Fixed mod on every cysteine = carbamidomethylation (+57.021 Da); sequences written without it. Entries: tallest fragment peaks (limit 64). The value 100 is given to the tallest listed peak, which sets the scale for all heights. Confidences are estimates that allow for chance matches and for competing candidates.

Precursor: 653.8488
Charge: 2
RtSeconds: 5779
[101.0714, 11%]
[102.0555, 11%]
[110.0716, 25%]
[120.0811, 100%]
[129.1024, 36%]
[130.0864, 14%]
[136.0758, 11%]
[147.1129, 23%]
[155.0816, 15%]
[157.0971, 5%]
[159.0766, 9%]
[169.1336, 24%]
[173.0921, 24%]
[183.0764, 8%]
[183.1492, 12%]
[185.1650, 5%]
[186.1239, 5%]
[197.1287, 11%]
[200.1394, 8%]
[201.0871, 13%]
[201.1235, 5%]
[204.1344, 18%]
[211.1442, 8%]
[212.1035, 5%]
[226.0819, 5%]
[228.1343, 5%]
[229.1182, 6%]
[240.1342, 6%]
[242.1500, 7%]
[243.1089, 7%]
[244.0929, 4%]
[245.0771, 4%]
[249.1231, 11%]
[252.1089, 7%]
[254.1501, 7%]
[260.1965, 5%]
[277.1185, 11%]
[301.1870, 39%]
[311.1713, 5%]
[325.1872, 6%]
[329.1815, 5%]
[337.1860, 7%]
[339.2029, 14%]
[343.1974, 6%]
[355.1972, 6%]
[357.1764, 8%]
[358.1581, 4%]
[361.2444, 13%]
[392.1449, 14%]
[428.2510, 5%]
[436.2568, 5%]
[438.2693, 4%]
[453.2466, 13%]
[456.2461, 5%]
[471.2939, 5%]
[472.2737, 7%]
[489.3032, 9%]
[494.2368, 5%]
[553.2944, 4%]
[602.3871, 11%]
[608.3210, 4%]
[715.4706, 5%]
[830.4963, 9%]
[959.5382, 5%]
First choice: EAFEDIIQTLK, 99%
Matched intensity: 47%
Backbone bonds with an ion: 9 of 10
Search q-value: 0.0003
Measured neutral mass: 1305.683 Da
Order taken from the database: E1-A2
Annotated peaks:
mz,ion
101.0714,imm(Q)
102.0555,a1
120.0811,imm(F)
129.1024,y1-H2O
130.0864,y1-NH3
147.1129,y1
173.0921,a2
183.0764,b2-H2O
201.0871,b2
260.1965,y2
325.1872,int(IQT-H2O)
343.1974,int(IQT)
358.1581,int(EDI)
361.2444,y3
392.1449,int(FED)
471.2939,y4-H2O
472.2737,y4-NH3
489.3032,y4
602.3871,y5
715.4706,y6
830.4963,y7
959.5382,y8

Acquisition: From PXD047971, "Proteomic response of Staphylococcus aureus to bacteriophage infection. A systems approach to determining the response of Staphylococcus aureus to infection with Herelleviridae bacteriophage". Sampled organism(s): Staphylococcus aureus. Sample conditions: strain: SA191REV (sequence type 239); material: cells; medium: LB. Digestion enzyme: trypsin. Instrument used: Q Exactive HF.